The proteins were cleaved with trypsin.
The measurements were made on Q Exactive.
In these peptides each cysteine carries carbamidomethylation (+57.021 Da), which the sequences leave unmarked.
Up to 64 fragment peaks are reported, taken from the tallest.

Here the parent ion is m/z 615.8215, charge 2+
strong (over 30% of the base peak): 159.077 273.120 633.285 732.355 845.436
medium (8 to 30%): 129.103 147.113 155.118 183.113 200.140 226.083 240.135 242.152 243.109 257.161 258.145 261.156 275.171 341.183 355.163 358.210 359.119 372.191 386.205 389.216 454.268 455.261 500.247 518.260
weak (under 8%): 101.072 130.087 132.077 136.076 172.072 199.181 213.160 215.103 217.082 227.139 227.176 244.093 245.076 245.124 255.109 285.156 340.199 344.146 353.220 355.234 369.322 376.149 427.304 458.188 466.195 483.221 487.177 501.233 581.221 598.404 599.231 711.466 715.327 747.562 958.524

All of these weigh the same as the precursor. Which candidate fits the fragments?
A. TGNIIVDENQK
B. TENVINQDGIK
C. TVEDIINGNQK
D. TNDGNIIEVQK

The answer is A, TGNIIVDENQK. Tally of matched b and y ions: 11 for A, 1 for B, 3 for C and 2 for D.

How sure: very high, 99%
Ion assignments: {"Q immonium": 101.072, "y1-H2O": 129.103, "y1-NH3": 130.087, "y1": 147.113, "b2": 159.077, "int. GN": 172.072, "int. II-CO": 199.181, "int. IV": 213.160, "int. VD": 215.103, "int. DE-CO": 217.082, "int. EN-H2O": 226.083, "int. II": 227.176, "int. NQ": 243.109, "int. EN": 244.093, "int. DE": 245.076, "a3": 245.124, "b3-H2O": 255.109, "y2-H2O": 257.161, "y2-NH3": 258.145, "b3": 273.120, "y2": 275.171, "int. GNI": 285.156, "int. VDE": 344.146, "a4": 358.210, "int. DEN": 359.119, "y3-NH3": 372.191, "b4": 386.205, "y3": 389.216, "int. VDEN": 458.188, "int. DENQ": 487.177, "y4-H2O": 500.247, "y4-NH3": 501.233, "y4": 518.260, "y5": 633.285, "y6-NH3": 715.327, "y6": 732.355, "y7": 845.436, "y8": 958.524}